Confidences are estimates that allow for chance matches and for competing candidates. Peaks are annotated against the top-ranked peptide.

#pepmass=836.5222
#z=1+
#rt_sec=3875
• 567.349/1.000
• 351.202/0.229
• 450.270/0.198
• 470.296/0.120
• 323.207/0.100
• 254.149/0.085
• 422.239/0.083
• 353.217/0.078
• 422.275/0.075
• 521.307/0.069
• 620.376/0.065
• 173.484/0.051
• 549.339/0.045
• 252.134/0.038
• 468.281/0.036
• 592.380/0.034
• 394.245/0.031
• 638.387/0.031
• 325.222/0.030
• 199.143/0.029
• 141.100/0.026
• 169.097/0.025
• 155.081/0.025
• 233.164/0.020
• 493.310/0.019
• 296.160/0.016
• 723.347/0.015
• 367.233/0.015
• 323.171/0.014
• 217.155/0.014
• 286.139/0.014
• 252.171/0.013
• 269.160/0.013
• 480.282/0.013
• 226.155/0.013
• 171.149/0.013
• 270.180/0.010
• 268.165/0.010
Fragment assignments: {"y2 +VV": 217.155, "y5 +PGV": 470.296, "y6 +P": 567.349, "y7 +A": 638.387, "b2 +VV": 199.143, "b3 +A": 270.180, "b4 +P": 367.233, "b6 +PG": 521.307, "b7 +V": 620.376, "a2": 171.149, "a6": 493.310, "a7": 592.380, "int. AP-28": 141.100, "int. PG": 155.081, "int. AP": 169.097, "int. PPG": 252.134, "int. PGV": 254.149, "int. VAP": 268.165, "int. APPG": 323.171, "int. PPGV": 351.202, "int. PGVV": 353.217, "int. PPGVV": 450.270}
Proposed sequence: VVAPPGVVV
Confidence: secure
Molecular formula: C40H69N9O10
Calculated monoisotopic mass: 835.5167 Da
Precursor mass error: -2.2 ppm
Share of listed intensity explained: 79%
Cleavages seen: 5 of 8
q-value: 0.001
From protein: Translation initiation factor eIF2B subunit epsilon (EIF2B5, Q13144)
Protein positions: 5-13
Protein's organism: Homo sapiens
Neutral mass: 835.515 Da
Stretches of unproven order: P5-G6

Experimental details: Source organism: Homo sapiens. Recorded for this sample: run type: fraction series; strain: SK-N-MC expressing HLA-A*02:01; material: cells; health: Ewing sarcoma; treatment: untreated; extract: HLA class I peptides (bb7.2 immunoprecipitation); fraction: 8. There was no protease digestion in this experiment. The experiment used Orbitrap Fusion as its mass spectrometer.